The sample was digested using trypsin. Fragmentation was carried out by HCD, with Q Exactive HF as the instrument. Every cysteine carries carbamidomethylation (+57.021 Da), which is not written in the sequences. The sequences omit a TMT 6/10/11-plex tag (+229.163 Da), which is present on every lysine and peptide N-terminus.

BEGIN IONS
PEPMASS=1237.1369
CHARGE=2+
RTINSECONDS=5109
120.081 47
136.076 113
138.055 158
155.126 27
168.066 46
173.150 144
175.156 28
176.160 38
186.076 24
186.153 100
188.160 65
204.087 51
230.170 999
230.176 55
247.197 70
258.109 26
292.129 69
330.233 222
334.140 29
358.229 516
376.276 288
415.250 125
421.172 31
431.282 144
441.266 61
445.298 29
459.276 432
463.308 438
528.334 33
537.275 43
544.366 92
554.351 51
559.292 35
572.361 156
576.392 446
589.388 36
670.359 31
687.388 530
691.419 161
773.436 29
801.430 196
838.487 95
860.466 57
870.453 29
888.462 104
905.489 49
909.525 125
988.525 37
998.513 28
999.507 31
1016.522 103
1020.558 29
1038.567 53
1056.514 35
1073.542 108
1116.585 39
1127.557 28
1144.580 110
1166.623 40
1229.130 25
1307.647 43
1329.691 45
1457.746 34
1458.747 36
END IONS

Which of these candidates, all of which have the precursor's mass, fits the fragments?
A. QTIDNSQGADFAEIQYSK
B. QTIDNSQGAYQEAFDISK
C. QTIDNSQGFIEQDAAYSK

QTIDNSQGAYQEAFDISK, option B. Series b and y, matched ions: 13 for A, 20 for B and 11 for C.

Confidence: very high
Peak assignments: 230.170 cleaved tag, 687.388 b4, 358.229 b1, 576.392 y3, 463.308 y2, 459.276 b2, 376.276 y1, 330.233 a1, 801.430 b5, 691.419 y4, 572.361 b3, 431.282 a2, 909.525 y6, 136.076 imm. Y, 1144.580 b9, 1073.542 b8, 888.462 b6, 1016.522 b7, 838.487 y5, 544.366 a3, 292.129 internal-YQ, 441.266 b2-H2O, 860.466 a6, 1038.567 y7, 554.351 b3-H2O, 120.081 imm. F, 1329.691 y9, 1307.647 b10, 1166.623 y8, 1116.585 a9, 988.525 a7, 1458.747 y11 iso1, 1056.514 b8-NH3, 1457.746 y11, 670.359 b4-NH3, 421.172 internal-YQE, 1020.558 y7-H2O, 334.140 internal-AFD, 445.298 y2-H2O, 773.436 a5, 870.453 b6-H2O, 998.513 b7-H2O, 1127.557 b9-NH3, 258.109 internal-QE